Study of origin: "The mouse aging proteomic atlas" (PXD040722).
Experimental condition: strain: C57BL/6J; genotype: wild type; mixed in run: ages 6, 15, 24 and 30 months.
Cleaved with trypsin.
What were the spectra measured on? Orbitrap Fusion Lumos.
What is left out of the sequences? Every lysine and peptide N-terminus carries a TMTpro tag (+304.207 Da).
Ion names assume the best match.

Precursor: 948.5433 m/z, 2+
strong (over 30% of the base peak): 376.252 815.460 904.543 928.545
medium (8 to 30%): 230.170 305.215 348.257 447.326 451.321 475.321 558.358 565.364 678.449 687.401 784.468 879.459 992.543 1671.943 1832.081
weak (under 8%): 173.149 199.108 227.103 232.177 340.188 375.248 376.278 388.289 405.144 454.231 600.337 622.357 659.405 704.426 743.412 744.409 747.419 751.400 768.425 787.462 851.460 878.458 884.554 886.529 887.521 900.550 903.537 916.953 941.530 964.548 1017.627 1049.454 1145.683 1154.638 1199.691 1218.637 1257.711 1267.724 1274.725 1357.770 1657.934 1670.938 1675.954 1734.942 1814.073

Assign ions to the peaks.
199.11 -> int(PE-CO); 227.10 -> int(PE); 305.22 -> intact tag; 340.19 -> int(IPE); 348.26 -> a1; 376.25 -> b1; 405.14 -> int(M[Oxidation]EQ); 447.33 -> a2; 451.32 -> y1; 454.23 -> int(PEIN); 475.32 -> b2; 558.36 -> b3-CH4SO; 565.36 -> y2; 622.36 -> b3; 678.45 -> y3; 687.40 -> b4-CH4SO; 751.40 -> b4; 815.46 -> b5-CH4SO; 851.46 -> a5; 879.46 -> b5; 886.53 -> y5-H2O; 887.52 -> y5-NH3; 904.54 -> y5; 928.55 -> b6-CH4SO; 964.55 -> a6; 992.54 -> b6; 1017.63 -> y6; 1145.68 -> y7; 1154.64 -> b8-CH4SO; 1218.64 -> b8; 1257.71 -> y8-NH3; 1267.72 -> b9-CH4SO; 1274.73 -> y8; 1357.77 -> y9-CH4SO

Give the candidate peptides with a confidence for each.
AVM[Oxidation]EQIPEINK (99%)

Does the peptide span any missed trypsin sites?
Zero missed sites.

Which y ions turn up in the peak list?
y1, y2, y3, y5, y6, y7 and y8.

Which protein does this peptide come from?
Exportin-5 (Xpo5, Q924C1), residues 1113 to 1123.

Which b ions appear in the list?
b1, b2, b3, b4, b5, b6 and b8.